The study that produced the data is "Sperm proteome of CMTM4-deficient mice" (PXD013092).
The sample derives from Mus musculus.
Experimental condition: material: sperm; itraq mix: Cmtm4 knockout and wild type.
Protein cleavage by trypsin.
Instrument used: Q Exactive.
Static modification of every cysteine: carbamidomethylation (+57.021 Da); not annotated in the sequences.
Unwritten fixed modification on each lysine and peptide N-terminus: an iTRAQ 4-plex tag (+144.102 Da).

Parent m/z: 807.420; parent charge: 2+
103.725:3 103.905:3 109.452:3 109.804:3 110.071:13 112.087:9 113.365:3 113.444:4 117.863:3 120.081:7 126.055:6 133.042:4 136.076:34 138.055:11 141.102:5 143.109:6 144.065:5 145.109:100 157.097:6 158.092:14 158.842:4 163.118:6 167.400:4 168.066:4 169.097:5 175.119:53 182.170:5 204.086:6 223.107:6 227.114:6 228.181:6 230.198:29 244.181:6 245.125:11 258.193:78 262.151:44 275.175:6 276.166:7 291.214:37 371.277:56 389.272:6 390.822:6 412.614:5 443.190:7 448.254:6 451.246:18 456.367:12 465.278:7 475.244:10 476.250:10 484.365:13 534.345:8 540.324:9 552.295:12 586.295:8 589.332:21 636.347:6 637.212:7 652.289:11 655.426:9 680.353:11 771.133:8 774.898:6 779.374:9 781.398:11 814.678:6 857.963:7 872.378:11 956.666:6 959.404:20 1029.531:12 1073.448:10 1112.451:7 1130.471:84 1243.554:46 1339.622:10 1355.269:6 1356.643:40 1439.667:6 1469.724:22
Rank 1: ILIGNSGYSSSESR
Confidence: 90%
Theoretical neutral mass: 1612.8178 Da | Share of listed intensity explained: 61% | Protein's organism: Mus musculus | Stretches of unproven order: G7-Y8, S9-E12
Fragment assignments: 175.119 = y1, 262.151 = y2, 652.289 = y6, 872.378 = y8, 959.404 = y9, 1073.448 = y10, 1130.471 = y11, 1243.554 = y12, 1356.643 = y13, 258.193 = b1, 371.277 = b2, 484.365 = b3, 655.426 = b5, 158.092 = y1-17, 245.125 = y2-17, 1112.451 = y11-18, 1339.622 = y13-17, 230.198 = a1, 456.367 = a3, 112.087 = Imm-R-17, 136.076 = Imm-Y, 145.109 = tag ion